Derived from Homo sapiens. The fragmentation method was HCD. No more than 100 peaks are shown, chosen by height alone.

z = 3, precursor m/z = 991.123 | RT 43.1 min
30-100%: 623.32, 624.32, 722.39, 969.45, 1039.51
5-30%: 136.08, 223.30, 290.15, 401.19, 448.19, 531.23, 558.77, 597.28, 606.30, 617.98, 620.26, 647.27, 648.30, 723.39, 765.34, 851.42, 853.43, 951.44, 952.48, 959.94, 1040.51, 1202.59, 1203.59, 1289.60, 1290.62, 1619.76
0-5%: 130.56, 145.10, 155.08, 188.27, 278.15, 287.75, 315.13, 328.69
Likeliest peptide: TASYSGAYYAPGYTQTSYSTEVPSTYR, high, 90%
Formula: C133H187N31O47 | Intensity explained: 71% | Protein match: BAG family molecular chaperone regulator 4 (BAG4, O95429) | Location: 148-174 | Protein's organism: Homo sapiens | Neutral mass: 2970.347 Da | Residues the ladder does not order: T1-Y13, T14-T16, P23-R27
Ions assigned:
623.32 → y5
1039.51 → y9
722.39 → y6
624.32 → y5 13C
1202.59 → y10
952.48 → y8
1040.51 → y9 13C
136.08 → immonium Y
1289.60 → y11
1619.76 → y14
851.42 → y7
1203.59 → y10 13C
648.30 → internal PGYTQT
959.94 → y17-H2O++
620.26 → b7-H2O
606.30 → y5-NH3
155.08 → b2-H2O
145.10 → a2